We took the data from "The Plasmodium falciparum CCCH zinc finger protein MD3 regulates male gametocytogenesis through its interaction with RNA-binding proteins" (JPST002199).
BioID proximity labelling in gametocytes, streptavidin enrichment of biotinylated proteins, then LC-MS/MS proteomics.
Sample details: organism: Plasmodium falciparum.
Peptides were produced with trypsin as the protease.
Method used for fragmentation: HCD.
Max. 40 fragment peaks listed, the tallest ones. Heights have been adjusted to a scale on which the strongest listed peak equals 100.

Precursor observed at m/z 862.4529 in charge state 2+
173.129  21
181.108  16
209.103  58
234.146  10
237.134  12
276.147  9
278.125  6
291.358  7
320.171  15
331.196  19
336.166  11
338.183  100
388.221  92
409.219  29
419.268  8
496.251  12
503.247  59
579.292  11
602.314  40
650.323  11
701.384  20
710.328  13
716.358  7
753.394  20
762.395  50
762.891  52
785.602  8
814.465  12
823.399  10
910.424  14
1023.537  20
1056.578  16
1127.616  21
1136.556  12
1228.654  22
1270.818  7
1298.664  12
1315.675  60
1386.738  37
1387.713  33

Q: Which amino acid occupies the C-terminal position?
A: Lysine (K)

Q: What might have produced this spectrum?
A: TVHASTANQLVVDGPSK
Probability correct: 0.99

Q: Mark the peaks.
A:
ion	m/z
b3+	338.18
y4+	388.22
y13+	1315.68
y5+	503.25
int HA	209.10
y15++ M+1	762.89
y15++	762.40
y6+	602.31
y14+	1386.74
b4+	409.22
y12+	1228.65
a2+	173.13
y11+	1127.62
y15-H2O++	753.39
y7+	701.38
b10+	1023.54
y3+	331.20
int HA-CO	181.11
y10+	1056.58
b3-H2O+	320.17
b9+	910.42
y8+	814.47
b5+	496.25
int VH	237.13
y13-NH3+	1298.66
b6-H2O+	579.29
b7-H2O+	650.32
y2+	234.15

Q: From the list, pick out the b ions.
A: b3, b4, b5, b9 and b10.

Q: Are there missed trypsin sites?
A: No.

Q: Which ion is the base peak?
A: m/z 338.183 is due to b3+, that is, the first 3 residues (TVH), charge 1+.

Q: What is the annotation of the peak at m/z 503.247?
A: The ion observed at m/z 503.247 is y5+. It represents the last 5 residues (DGPSK), charge 1+.